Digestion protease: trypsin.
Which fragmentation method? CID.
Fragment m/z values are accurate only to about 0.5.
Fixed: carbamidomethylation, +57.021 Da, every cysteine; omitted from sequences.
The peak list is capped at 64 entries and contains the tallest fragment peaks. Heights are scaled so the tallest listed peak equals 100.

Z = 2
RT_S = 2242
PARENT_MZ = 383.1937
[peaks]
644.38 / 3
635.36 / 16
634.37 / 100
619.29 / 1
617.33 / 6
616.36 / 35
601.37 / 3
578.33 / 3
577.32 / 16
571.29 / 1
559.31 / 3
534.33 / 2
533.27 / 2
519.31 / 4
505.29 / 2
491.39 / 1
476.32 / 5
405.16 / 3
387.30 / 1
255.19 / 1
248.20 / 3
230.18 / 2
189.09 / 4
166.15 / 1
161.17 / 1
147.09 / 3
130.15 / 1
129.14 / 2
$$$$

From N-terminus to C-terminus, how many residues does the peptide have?
Peptide length = 7 residues.

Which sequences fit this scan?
{"MGTDITK": 0.99}

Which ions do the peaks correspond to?
y_1 = 147.09 | b_2 = 189.09 | y_2 = 248.20 | b_4 = 405.16 | y_4 = 476.32 | y_5-H2O = 559.31 | y_5 = 577.32 | y_5 isotope = 578.33 | b_6-H2O = 601.37 | y_6-H2O = 616.36 | b_6 = 619.29 | y_6 = 634.37 | y_6 isotope = 635.36

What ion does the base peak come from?
m/z 634.37 is assigned as y_6, that is, the last 6 residues (GTDITK), charge 1+.

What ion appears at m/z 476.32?
m/z: 476.32 | Ion: y_4 | Description: the last 4 residues (DITK), charge 1+